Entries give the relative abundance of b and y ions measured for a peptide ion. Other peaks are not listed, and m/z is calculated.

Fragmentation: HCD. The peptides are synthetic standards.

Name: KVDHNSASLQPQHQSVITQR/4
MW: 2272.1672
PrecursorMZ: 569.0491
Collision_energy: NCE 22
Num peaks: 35
297.6534 6 b5 2+
341.1694 15 b6 2+
376.6879 24 b7 2+
398.5510 5 y10 3+
404.2252 6 y3
420.2039 12 b8 2+
476.7460 16 b9 2+
478.9319 4 y12 3+
480.2565 4 b4
481.5760 2 b13 3+
484.7672 8 y8 2+
517.3093 10 y4
524.2622 7 b14 3+
540.7753 48 b10 2+
553.2729 8 b15 3+
586.2957 2 b16 3+
597.3229 100 y10 2+
598.6466 2 y16 3+
644.3329 1 y17 3+
653.3309 11 b12 2+
661.3522 12 y11 2+
682.6752 6 y18 3+
703.4097 6 y6
715.6981 19 y19 3+
717.8942 13 y12 2+
721.8604 4 b13 2+
752.3686 4 b7
761.4102 40 y13 2+
796.9288 20 y14 2+
831.4683 5 y7
839.4006 4 b8
840.4448 8 y15 2+
878.9399 4 b16 2+
952.4847 4 b9
1080.5432 2 b10

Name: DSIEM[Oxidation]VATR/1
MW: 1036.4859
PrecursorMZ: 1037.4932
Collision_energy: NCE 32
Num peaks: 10
175.1190 100 y1
276.1666 19 y2
316.1503 16 b3
347.2037 23 y3
445.1929 43 b4
446.2722 41 y4
592.2283 30 b5
593.3076 26 y5
691.2967 8 b6
922.4662 65 y8

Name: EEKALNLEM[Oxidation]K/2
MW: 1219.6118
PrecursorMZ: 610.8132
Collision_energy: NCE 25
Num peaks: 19
147.1128 18 y1
259.0925 15 b2
294.1482 58 y2
387.1874 8 b3
423.1908 17 y3
458.2245 21 b4
464.2427 2 b8 2+
481.7706 100 y8 2+
536.2748 21 y4
546.2919 61 y9 2+
571.3086 14 b5
650.3178 63 y5
685.3515 5 b6
763.4019 66 y6
798.4356 7 b7
834.4390 90 y7
927.4782 15 b8
962.5339 22 y8
1074.5135 8 b9

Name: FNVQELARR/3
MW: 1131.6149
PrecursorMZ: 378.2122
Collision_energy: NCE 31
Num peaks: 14
175.1190 30 y1
201.6322 1 y3 2+
258.1743 16 y4 2+
262.1186 16 b2
322.6956 13 y5 2+
331.2201 1 y2
361.1870 1 b3
386.7249 42 y6 2+
402.2572 5 y3
436.2591 82 y7 2+
493.2805 100 y8 2+
515.3412 7 y4
644.3839 8 y5
772.4424 7 y6